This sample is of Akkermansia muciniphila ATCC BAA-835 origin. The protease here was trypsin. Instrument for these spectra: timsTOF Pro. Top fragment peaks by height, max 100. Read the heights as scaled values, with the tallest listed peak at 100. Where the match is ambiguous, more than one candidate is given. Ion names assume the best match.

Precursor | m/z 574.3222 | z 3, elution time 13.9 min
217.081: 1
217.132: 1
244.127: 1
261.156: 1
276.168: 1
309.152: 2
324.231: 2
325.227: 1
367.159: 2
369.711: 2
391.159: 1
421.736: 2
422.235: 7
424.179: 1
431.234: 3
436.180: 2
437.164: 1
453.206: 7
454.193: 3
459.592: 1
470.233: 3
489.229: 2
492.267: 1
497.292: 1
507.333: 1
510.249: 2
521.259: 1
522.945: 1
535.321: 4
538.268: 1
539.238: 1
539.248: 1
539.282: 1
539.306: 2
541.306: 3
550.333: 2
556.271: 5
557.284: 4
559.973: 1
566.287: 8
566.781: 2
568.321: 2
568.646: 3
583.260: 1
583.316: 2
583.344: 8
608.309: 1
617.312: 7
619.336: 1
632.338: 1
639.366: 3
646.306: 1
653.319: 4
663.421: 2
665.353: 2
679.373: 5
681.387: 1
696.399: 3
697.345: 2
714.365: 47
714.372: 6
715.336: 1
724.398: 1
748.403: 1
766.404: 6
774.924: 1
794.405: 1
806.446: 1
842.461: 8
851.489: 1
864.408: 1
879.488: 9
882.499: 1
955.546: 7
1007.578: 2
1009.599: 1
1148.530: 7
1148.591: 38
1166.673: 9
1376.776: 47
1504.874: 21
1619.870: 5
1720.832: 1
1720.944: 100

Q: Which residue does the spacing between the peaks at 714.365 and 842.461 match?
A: The gap is 128.096, which matches lysine (K), residue mass 128.095.

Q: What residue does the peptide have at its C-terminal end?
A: Arginine, R.

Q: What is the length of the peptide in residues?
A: Residue count: 14.

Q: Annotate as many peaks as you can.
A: y3 +QQR (431.234); y4 +W (617.312); y5 +P (714.365); y6 +K (842.461); y6^2 (421.736); y7 +L (955.546); y9^2 +PL (583.344); y11 +PN (1376.776); y12 +K (1504.874); b2 +TD (217.081); b5 +KPN (556.271); b6 +P (653.319); b7 +L (766.404); b8 +L (879.488); b9 +K (1007.578); y5-17 (697.345); b5-17 (539.248); b7-18 (748.403); prec-18^3 (568.321); prec-17^3 (568.646); prec (1720.944); DK internal (244.127); PNP internal (309.152); PNPL internal (422.235); PNPLL internal (535.321); PNPLLK internal (663.421)

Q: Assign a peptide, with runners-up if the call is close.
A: TDKPNPLLKPWQQR 99%